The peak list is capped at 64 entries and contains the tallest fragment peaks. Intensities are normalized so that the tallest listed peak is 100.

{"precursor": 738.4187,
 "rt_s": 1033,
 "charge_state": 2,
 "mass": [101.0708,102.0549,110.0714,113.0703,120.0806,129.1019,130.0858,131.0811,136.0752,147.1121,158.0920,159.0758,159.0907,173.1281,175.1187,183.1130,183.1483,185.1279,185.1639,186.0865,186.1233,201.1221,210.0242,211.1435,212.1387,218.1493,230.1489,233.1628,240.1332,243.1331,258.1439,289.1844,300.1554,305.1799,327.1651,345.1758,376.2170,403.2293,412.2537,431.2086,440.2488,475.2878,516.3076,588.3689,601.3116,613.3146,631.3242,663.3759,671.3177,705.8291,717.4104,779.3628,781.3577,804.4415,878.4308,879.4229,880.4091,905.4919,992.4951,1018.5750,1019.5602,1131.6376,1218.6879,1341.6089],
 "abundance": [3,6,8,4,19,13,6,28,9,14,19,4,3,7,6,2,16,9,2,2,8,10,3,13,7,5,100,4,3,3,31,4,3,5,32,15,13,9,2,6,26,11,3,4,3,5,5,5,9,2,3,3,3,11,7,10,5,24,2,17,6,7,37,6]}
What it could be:
#1 (+57.02)-TVSLITSEIVAASK, 80%
Measured neutral mass: 1474.823 Da
Peak labels: 147.1121 is y1+ | 305.1799 is y3+ | 376.2170 is y4+ | 475.2878 is y5+ | 588.3689 is y6+ | 717.4104 is y7+ | 804.4415 is y8+ | 905.4919 is y9+ | 1018.5750 is y10+ | 1218.6879 is y12+ | 159.0758 is b1+ | 258.1439 is b2+ | 345.1758 is b3+ | 129.1019 is y1-H2O+ | 130.0858 is y1-NH3+ | 240.1332 is b2-H2O+ | 327.1651 is b3-H2O+ | 440.2488 is b4-H2O+ | 131.0811 is a1+ | 230.1489 is a2+ | 173.1281 is SL-CO internal | 183.1130 is SL-H2O internal | 201.1221 is SL internal | 243.1331 is EI internal | 431.2086 is ITSE internal | 102.0549 is immonium E

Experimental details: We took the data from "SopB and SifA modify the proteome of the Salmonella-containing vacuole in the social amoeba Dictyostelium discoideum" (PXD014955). Organisms in this study: Dictyostelium discoideum and Salmonella enterica subsp. enterica serovar Typhimurium str. 14028S. Sample details: fraction: gel slice 5. The digest was prepared with trypsin. Recorded with HCD fragmentation (instrument: Q Exactive).